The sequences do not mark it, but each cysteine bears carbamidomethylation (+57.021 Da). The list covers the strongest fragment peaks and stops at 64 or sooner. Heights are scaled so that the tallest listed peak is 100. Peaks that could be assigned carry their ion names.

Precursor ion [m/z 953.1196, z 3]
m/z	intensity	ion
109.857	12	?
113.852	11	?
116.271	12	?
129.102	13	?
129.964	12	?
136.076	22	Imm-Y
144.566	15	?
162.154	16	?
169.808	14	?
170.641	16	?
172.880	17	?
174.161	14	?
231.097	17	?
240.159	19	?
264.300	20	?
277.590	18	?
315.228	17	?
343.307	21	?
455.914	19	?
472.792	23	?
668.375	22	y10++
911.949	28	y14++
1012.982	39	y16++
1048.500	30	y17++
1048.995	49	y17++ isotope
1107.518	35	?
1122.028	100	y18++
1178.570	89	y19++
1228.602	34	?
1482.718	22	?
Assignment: EGDTVIFASDDEQDRILWVQAMYR
Reliability: probable, 90%
Theoretical neutral mass: 2856.3389 Da
Precursor mass error: -0.7 ppm
Cleavages seen: 6 of 23
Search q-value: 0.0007

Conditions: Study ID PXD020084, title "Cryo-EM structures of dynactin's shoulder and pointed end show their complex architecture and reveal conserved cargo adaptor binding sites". The sample is from Homo sapiens. Conditions of this sample: run type: fraction series; material: purified dynactin complex from brain; treatment: BS3 crosslinking; dose: 1.5 mM BS3; time: 2 hours crosslinking at 4 °C; extract: peptide size exclusion crosslink enrichment; fraction: SEC fraction 10. Proteolysis was carried out with trypsin. Tandem mass spectra were obtained on Orbitrap Fusion Lumos.